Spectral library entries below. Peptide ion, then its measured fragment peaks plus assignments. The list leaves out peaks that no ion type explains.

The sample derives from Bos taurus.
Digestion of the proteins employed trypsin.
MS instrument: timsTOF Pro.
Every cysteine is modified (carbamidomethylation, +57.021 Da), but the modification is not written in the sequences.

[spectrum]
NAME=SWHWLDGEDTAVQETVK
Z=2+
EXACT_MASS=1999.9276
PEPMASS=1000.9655
  411.169	5 <b3>
  597.251	4 <b4>
  703.391	2 <y6>
  710.331	5 <b5>
  827.850	1 <b14++>
  875.468	2 <y8>
  1291.599	3 <y12>
  1397.605	2 <b12>
  1404.677	1 <y13>
  1727.808	8 <y15>
  2000.919	100 <precursor>
Assignment confidence: firm

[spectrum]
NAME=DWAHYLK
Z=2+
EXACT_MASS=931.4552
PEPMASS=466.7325
  209.102	5 <int AH>
  260.200	3 <y2>
  273.133	13 <int HY-CO>
  274.118	47 <a2>
  284.102	7 <b2-H2O>
  301.128	14 <int HY>
  302.114	10 <b2>
  372.164	65 <int AHY>
  400.708	7 <y6-NH3++>
  414.214	6 <int HYL>
  423.258	32 <y3>
  457.737	4 <precursor-H2O++>
  482.210	21 <a4>
  485.246	16 <int AHYL>
  510.207	44 <b4>
  542.309	4 <y4-H2O>
  558.242	8 <int WAHY>
  560.312	37 <y4>
  631.353	100 <y5>
  645.276	21 <a5>
  673.266	23 <b5>
  786.353	12 <b6>
  817.435	17 <y6>
Assignment confidence: firm

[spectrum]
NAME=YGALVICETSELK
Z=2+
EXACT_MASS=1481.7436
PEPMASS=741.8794
  221.093	7 <b2>
  292.126	15 <b3>
  377.217	17 <a4>
  403.166	10 <int ICE>
  405.212	14 <b4>
  476.281	10 <y4>
  504.281	35 <b5>
  539.767	7 <y9++>
  706.367	10 <y6>
  866.393	76 <y7>
  979.474	100 <y8>
  1078.542	18 <y9>
  1191.616	7 <y10>
Assignment confidence: firm